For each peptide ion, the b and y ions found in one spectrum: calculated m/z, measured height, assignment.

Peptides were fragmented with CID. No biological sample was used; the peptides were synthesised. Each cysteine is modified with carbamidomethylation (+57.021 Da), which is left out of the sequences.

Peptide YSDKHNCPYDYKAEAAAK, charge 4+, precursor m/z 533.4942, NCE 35
• 218.1499 — 7 = y2,
• 230.1378 — 3 = y7+++,
• 245.1370 — 2 = y5++,
• 249.1136 — 2 = b6+++,
• 251.1026 — 18 = b2,
• 280.6556 — 9 = y6++,
• 284.4922 — 1 = y8+++,
• 289.1870 — 5 = y3,
• 316.1454 — 4 = b5++,
• 322.8345 — 3 = y9+++,
• 334.8081 — 4 = b8+++,
• 344.7030 — 37 = y7++,
• 360.2242 — 32 = y4,
• 366.1296 — 12 = b3,
• 373.1668 — 23 = b6++,
• 377.1890 — 8 = y10+++,
• 389.1626 — 3 = b9+++,
• 409.5399 — 20 = y11+++,
• 426.2347 — 810 = y8++,
• 453.1822 — 84 = b7++,
• 462.8835 — 16 = y12+++,
• 483.7482 — 13 = y9++,
• 489.2667 — 46 = y5,
• 494.2245 — 11 = b4,
• 501.7085 — 46 = b8++,
• 524.5576 — 157 = b12+++,
• 546.5840 — 28 = y14+++,
• 548.2367 — 8 = b13+++,
• 560.3038 — 228 = y6,
• 565.2798 — 20 = y10++,
• 583.2402 — 25 = b9++,
• 591.2509 — 2 = b14+++,
• 613.8062 — 142 = y11++,
• 614.9299 — 35 = b15+++,
• 627.6247 — 56 = y16+++,
• 638.6089 — 7 = b16+++,
• 640.7537 — 999 = b10++,
• 656.6354 — 252 = y17+++,
• 688.3988 — 27 = y7,
• 693.8215 — 34 = y12++,
• 722.2853 — 62 = b11++,
• 745.3264 — 11 = b6,
• 750.8430 — 27 = y13++,
• 786.3328 — 36 = b12++,
• 819.3725 — 28 = y14++,
• 821.8514 — 8 = b13++,
• 851.4622 — 8 = y8,
• 883.4200 — 1 = y15++,
• 886.3727 — 1 = b14++,
• 905.3571 — 17 = b7,
• 921.8912 — 5 = b15++,
• 940.9334 — 1 = y16++,
• 966.4891 — 7 = y9,
• 984.4495 — 1 = y17++,
• 992.9283 — 1 = b17++,
• 1002.4098 — 2 = b8,
• 1129.5524 — 1 = y10,
• 1165.4731 — 1 = b9,
• 1226.6052 — 2 = y11,
• 1280.5001 — 2 = b10,
• 1443.5634 — 1 = b11

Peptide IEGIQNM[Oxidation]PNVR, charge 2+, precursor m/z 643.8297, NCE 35
• 175.1190 — 1 = y1,
• 243.1339 — 142 = b2,
• 274.1874 — 19 = y2,
• 300.1554 — 185 = b3,
• 316.6629 — 3 = y5++,
• 388.2303 — 18 = y3,
• 413.2395 — 121 = b4,
• 437.7136 — 154 = y7++,
• 485.2831 — 999 = y4,
• 494.2556 — 35 = y8++,
• 522.7664 — 371 = y9++,
• 541.2980 — 86 = b5,
• 587.2877 — 76 = y10++,
• 632.3185 — 211 = y5,
• 655.3409 — 26 = b6,
• 746.3614 — 514 = y6,
• 802.3763 — 239 = b7,
• 874.4200 — 735 = y7,
• 899.4291 — 7 = b8,
• 987.5040 — 41 = y8,
• 1013.4720 — 14 = b9,
• 1044.5255 — 286 = y9,
• 1112.5405 — 72 = b10,
• 1173.5681 — 11 = y10

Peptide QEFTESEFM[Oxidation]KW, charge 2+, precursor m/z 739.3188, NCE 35
• 205.0972 — 3 = y1,
• 258.1085 — 51 = b2,
• 333.1921 — 101 = y2,
• 405.1768 — 94 = b3,
• 422.1889 — 33 = y6++,
• 480.2275 — 119 = y3,
• 506.2245 — 59 = b4,
• 537.2341 — 49 = y8++,
• 610.7682 — 200 = y9++,
• 627.2960 — 304 = y4,
• 635.2672 — 139 = b5,
• 637.2739 — 999 = b10++,
• 675.2896 — 617 = y10++,
• 722.2991 — 581 = b6,
• 756.3385 — 70 = y5,
• 843.3705 — 301 = y6,
• 851.3417 — 92 = b7,
• 972.4131 — 146 = y7,
• 998.4102 — 72 = b8,
• 1073.4608 — 158 = y8,
• 1145.4456 — 81 = b9,
• 1220.5293 — 94 = y9,
• 1273.5405 — 134 = b10,
• 1349.5718 — 5 = y10

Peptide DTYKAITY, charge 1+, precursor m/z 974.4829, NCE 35
• 283.1288 — 6 = y2,
• 380.1452 — 41 = b3,
• 396.2129 — 42 = y3,
• 467.2500 — 4 = y4,
• 508.2402 — 155 = b4,
• 579.2773 — 514 = b5,
• 595.3450 — 91 = y5,
• 692.3614 — 999 = b6,
• 758.4083 — 77 = y6,
• 793.4091 — 483 = b7,
• 859.4560 — 89 = y7

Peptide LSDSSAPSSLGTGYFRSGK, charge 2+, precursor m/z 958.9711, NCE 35
• 291.1663 — 10 = y3,
• 316.1503 — 11 = b3,
• 403.1823 — 13 = b4,
• 447.2674 — 33 = y4,
• 486.7485 — 4 = y9++,
• 490.2144 — 13 = b5,
• 543.2905 — 67 = y10++,
• 561.2515 — 41 = b6,
• 586.8066 — 13 = y11++,
• 594.3358 — 78 = y5,
• 630.3226 — 91 = y12++,
• 658.3043 — 4 = b7,
• 678.8489 — 263 = y13++,
• 714.3675 — 115 = y14++,
• 745.3363 — 12 = b8,
• 757.3992 — 88 = y6,
• 757.8835 — 88 = y15++,
• 801.3995 — 572 = y16++,
• 813.8915 — 8 = b16++,
• 814.4206 — 172 = y7,
• 832.3683 — 19 = b9,
• 857.4076 — 10 = b17++,
• 858.9130 — 152 = y17++,
• 885.9183 — 14 = b18++,
• 902.4290 — 81 = y18++,
• 915.4683 — 86 = y8,
• 945.4524 — 30 = b10,
• 972.4897 — 314 = y9,
• 1002.4738 — 9 = b11,
• 1085.5739 — 130 = y10,
• 1103.5215 — 8 = b12,
• 1160.5430 — 2 = b13,
• 1172.6058 — 112 = y11,
• 1259.6378 — 79 = y12,
• 1323.6063 — 8 = b14,
• 1356.6907 — 999 = y13,
• 1427.7278 — 105 = y14,
• 1470.6747 — 11 = b15,
• 1514.7598 — 29 = y15,
• 1601.7919 — 6 = y16,
• 1626.7759 — 35 = b16,
• 1713.8079 — 11 = b17,
• 1716.8187 — 3 = y17,
• 1770.8293 — 8 = b18,
• 1803.8508 — 1 = y18

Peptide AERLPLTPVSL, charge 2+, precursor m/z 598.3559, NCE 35
• 201.0870 — 13 = b2,
• 219.1339 — 147 = y2,
• 284.1661 — 50 = b5++,
• 318.2024 — 7 = y3,
• 357.1881 — 44 = b3,
• 391.2320 — 5 = b7++,
• 415.2551 — 772 = y4,
• 439.7584 — 75 = b8++,
• 470.2722 — 148 = b4,
• 489.2926 — 279 = b9++,
• 498.3160 — 5 = y9++,
• 516.3028 — 157 = y5,
• 532.8086 — 749 = b10++,
• 567.3250 — 16 = b5,
• 629.3868 — 4 = y6,
• 680.4090 — 176 = b6,
• 726.4396 — 131 = y7,
• 781.4567 — 999 = b7,
• 839.5237 — 44 = y8,
• 878.5094 — 1 = b8,
• 977.5778 — 330 = b9,
• 995.6248 — 13 = y9,
• 1064.6099 — 13 = b10